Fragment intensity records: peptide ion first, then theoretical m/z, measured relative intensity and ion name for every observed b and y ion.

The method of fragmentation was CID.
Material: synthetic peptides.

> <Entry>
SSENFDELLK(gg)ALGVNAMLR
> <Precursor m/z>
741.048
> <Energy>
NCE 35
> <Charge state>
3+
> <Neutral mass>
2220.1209
Peak | mz | norm. int. | Annotation
--- | --- | --- | ---
1 | 288.203 | 5 | y2
2 | 418.157 | 2 | b4
3 | 419.243 | 7 | y3
4 | 437.252 | 2 | y8^2+
5 | 472.771 | 1 | y9^2+
6 | 490.281 | 7 | y4
7 | 565.225 | 7 | b5
8 | 593.840 | 10 | y10^2+
9 | 604.324 | 19 | y5
10 | 639.304 | 9 | b10^2+
11 | 650.382 | 8 | y11^2+
12 | 674.823 | 20 | b11^2+
13 | 680.252 | 6 | b6
14 | 703.392 | 28 | y6
15 | 706.924 | 6 | y12^2+
16 | 731.365 | 17 | b12^2+
17 | 760.413 | 100 | y7
18 | 771.445 | 3 | y13^2+
19 | 809.295 | 13 | b7
20 | 828.959 | 7 | y14^2+
21 | 866.431 | 9 | b15^2+
22 | 873.497 | 12 | y8
23 | 901.950 | 9 | b16^2+
24 | 902.493 | 12 | y15^2+
25 | 922.379 | 6 | b8
26 | 944.535 | 7 | y9
27 | 959.514 | 10 | y16^2+
28 | 967.470 | 14 | b17^2+
29 | 1024.012 | 17 | b18^2+
30 | 1035.463 | 12 | b9
31 | 1067.552 | 3 | y18^2+
32 | 1277.601 | 1 | b10
33 | 1348.638 | 2 | b11
//

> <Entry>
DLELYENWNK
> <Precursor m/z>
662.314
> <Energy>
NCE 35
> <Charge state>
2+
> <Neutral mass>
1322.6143
Peak | mz | norm. int. | Annotation
--- | --- | --- | ---
1 | 229.118 | 20 | b2
2 | 261.156 | 9 | y2
3 | 358.161 | 46 | b3
4 | 427.196 | 2 | y6^2+
5 | 447.235 | 11 | y3
6 | 471.245 | 42 | b4
7 | 548.259 | 18 | y8^2+
8 | 561.278 | 32 | y4
9 | 604.801 | 3 | y9^2+
10 | 634.308 | 41 | b5
11 | 690.321 | 56 | y5
12 | 763.351 | 27 | b6
13 | 853.384 | 100 | y6
14 | 877.394 | 7 | b7
15 | 966.468 | 53 | y7
16 | 1063.473 | 13 | b8
17 | 1095.510 | 24 | y8
18 | 1177.516 | 10 | b9
//

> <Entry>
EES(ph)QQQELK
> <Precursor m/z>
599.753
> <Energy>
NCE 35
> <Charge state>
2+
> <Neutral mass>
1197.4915
Peak | mz | norm. int. | Annotation
--- | --- | --- | ---
1 | 259.092 | 9 | b2
2 | 260.197 | 59 | y2
3 | 387.211 | 2 | y6^2+
4 | 389.239 | 83 | y3
5 | 426.091 | 3 | b3
6 | 470.710 | 28 | y7^2+
7 | 517.298 | 100 | y4
8 | 535.232 | 14 | y8^2+
9 | 554.149 | 12 | b4
10 | 645.357 | 70 | y5
11 | 682.208 | 5 | b5
12 | 773.415 | 8 | y6
13 | 810.267 | 2 | b6
14 | 939.309 | 9 | b7
15 | 940.414 | 27 | y7
16 | 1052.393 | 7 | b8
17 | 1069.456 | 1 | y8
//

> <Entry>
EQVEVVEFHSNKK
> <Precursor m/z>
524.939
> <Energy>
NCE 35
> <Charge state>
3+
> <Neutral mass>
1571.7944
Peak | mz | norm. int. | Annotation
--- | --- | --- | ---
1 | 258.108 | 1 | b2
2 | 380.709 | 4 | y6^2+
3 | 445.230 | 24 | y7^2+
4 | 476.283 | 2 | y4
5 | 486.219 | 2 | b4
6 | 494.764 | 82 | y8^2+
7 | 544.298 | 43 | y9^2+
8 | 608.820 | 73 | y10^2+
9 | 649.804 | 3 | b11^2+
10 | 658.354 | 100 | y11^2+
//